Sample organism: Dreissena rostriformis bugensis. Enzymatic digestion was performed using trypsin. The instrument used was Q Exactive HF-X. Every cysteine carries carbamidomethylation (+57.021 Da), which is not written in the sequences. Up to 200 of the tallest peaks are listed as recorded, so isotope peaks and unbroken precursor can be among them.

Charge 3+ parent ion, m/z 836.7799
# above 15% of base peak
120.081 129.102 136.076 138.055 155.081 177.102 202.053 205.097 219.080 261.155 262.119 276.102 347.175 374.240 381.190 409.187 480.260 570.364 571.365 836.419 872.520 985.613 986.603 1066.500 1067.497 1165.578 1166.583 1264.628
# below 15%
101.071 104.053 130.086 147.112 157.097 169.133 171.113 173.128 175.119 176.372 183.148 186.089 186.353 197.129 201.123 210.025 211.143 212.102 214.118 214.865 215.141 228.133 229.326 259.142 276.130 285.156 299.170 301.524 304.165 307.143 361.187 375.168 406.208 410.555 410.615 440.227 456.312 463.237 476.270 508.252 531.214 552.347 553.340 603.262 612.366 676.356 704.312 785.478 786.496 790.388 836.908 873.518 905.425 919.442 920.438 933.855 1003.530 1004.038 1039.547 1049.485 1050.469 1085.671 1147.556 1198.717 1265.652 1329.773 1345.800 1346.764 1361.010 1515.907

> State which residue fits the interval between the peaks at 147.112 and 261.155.
Gap of 114.043 observed, consistent with residue mass 114.043 for asparagine (N).

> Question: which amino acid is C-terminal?
That is lysine (K).

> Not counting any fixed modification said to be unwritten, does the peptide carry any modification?
Yes, it carries oxidation on M2.

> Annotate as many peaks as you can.
147.112: y1 +K
261.155: y2 +N
374.240: y3 +L
570.364: y5 +PV
785.478: y7 +SK
872.520: y8 +S
985.613: y9 +L
1198.717: y11 +NV
1345.800: y12 +F
1515.907: y14 +GL
219.080: b2 +AM(ox)
276.102: b3 +G
375.168: b4 +V
1050.469: b11
129.102: y1-18
130.086: y1-17
553.340: y5-17
155.081: b2-64
212.102: b3-64
347.175: a4
285.156: GVQ internal
361.187: FNV internal
101.071: imm Q
104.053: imm M
120.081: imm F
571.365: y5 isotope
873.518: y8 isotope

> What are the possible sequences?
AM(ox)GVQNTGFAGLFNVLSSKPVLNK
ID confidence: 99%
Looks chimeric with: GFGFVVFENAESLEK (2+), giving b2 205.097, b3 262.119, b4 409.187, y4 476.270, b5 508.252, y6 676.356, y8 919.442, y9 1066.500, y10 1165.578